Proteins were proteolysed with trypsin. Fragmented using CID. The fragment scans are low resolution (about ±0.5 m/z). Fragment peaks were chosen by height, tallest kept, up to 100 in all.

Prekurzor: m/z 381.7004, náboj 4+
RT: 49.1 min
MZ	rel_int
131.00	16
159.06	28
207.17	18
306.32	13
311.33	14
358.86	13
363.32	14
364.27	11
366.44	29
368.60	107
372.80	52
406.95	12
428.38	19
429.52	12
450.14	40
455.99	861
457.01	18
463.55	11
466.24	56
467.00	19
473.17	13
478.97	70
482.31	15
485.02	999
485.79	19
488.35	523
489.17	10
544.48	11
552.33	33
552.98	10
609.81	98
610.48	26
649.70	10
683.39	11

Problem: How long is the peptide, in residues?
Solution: 13 amino acid residues.

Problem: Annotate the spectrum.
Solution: 466.24 y7^2+, 552.33 y9^2+, 368.60 y9^3+, 609.81 y10^2+, 455.99 y11^3+, 485.02 y12^3+, 159.06 b2

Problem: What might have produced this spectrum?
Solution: ASFDGDK[Label:13C(6)15N(2)]K[Label:13C(6)15N(2)]DFLEK[Label:13C(6)15N(2)], secure

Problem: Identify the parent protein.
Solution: 6-phosphogluconate dehydrogenase, decarboxylating (gnd, Q931R3), residues 307 to 319.